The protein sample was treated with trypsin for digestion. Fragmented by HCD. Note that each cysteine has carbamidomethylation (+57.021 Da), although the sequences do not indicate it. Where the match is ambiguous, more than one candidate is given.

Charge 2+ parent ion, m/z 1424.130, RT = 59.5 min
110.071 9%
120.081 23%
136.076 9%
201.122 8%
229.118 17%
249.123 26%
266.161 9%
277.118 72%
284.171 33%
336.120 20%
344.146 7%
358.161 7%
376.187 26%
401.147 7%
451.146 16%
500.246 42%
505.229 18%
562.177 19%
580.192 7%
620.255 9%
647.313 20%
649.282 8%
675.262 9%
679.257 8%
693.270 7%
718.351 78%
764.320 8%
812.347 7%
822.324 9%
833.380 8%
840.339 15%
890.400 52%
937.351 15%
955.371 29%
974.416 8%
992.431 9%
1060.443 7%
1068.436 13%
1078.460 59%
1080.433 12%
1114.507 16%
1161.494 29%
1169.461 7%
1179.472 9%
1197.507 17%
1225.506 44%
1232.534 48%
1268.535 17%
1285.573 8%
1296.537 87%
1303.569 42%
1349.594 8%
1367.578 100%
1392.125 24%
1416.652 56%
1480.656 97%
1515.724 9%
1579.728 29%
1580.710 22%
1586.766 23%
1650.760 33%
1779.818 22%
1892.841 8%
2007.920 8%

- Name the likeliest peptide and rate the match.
  1. FEVEDGYDLEAVLAAM(ox)GMGDAFSEHK [firm]

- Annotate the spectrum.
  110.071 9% immonium H
120.081 23% immonium F
136.076 9% immonium Y
201.122 8% internal EV-CO
229.118 17% internal EV
249.123 26% a2
266.161 9% y2-H2O
277.118 72% b2
284.171 33% y2
336.120 20% internal DGY
344.146 7% internal VED
358.161 7% internal EVE
376.187 26% b3
401.147 7% unknown
451.146 16% internal DGYD
500.246 42% y4
505.229 18% b4
562.177 19% unknown
580.192 7% unknown
620.255 9% b5
647.313 20% y5
649.282 8% unknown
675.262 9% unknown
679.257 8% unknown
693.270 7% unknown
718.351 78% y6
764.320 8% unknown
812.347 7% a7
822.324 9% b7-H2O
833.380 8% y7
840.339 15% b7
890.400 52% y8
937.351 15% b8-H2O
955.371 29% b8
974.416 8% unknown
992.431 9% unknown
1060.443 7% y10-H2O
1068.436 13% b9
1078.460 59% y10
1080.433 12% unknown
1114.507 16% y21 2+
1161.494 29% y11-CH4SO
1169.461 7% unknown
1179.472 9% b10-H2O
1197.507 17% b10
1225.506 44% y11
1232.534 48% y12-CH4SO
1268.535 17% b11
1285.573 8% unknown
1296.537 87% y12
1303.569 42% y13-CH4SO
1349.594 8% b12-H2O
1367.578 100% unknown
1392.125 24% prec-CH4SO 2+
1416.652 56% y14-CH4SO
1480.656 97% unknown
1515.724 9% y15-CH4SO
1579.728 29% y15
1580.710 22% unknown
1586.766 23% y16-CH4SO
1650.760 33% y16
1779.818 22% y17
1892.841 8% unknown
2007.920 8% y19

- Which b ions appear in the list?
  b2, b3, b4, b5, b7, b8, b9, b10 and b11.

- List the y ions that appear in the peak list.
  y2, y4, y5, y6, y7, y8, y10, y11, y12, y15, y16, y17, y19 and y21.